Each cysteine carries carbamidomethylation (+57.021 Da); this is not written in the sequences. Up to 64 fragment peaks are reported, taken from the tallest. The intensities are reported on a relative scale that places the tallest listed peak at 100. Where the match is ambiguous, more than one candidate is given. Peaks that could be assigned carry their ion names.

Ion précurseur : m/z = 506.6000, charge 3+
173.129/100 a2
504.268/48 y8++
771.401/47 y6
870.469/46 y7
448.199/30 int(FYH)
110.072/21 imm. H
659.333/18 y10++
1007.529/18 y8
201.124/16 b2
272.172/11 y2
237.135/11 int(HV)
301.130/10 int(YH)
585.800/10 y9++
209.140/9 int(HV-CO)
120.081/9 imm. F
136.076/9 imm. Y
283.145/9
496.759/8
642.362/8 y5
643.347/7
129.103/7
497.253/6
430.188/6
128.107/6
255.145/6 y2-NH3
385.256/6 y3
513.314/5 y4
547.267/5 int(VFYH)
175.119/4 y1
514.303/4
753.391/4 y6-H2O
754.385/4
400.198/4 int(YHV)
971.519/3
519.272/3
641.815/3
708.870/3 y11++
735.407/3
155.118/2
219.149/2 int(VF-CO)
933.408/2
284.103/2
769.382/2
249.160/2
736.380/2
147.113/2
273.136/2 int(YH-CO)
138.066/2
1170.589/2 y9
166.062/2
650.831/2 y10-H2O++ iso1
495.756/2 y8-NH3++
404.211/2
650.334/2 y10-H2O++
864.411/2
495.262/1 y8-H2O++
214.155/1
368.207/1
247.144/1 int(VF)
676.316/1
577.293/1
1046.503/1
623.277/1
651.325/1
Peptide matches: {"TVFYHVQ[Deamidated]EQLPR": "65%", "TVFYHVQEQ[Deamidated]LPR": "30%"}
Source protein: 2-hydroxyacyl-CoA lyase 1 (HACL1, Q9UJ83) | Taxon: Homo sapiens | Precursor neutral mass: 1516.778 Da

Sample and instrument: Taxonomy: Homo sapiens. Fragment ions were generated by HCD.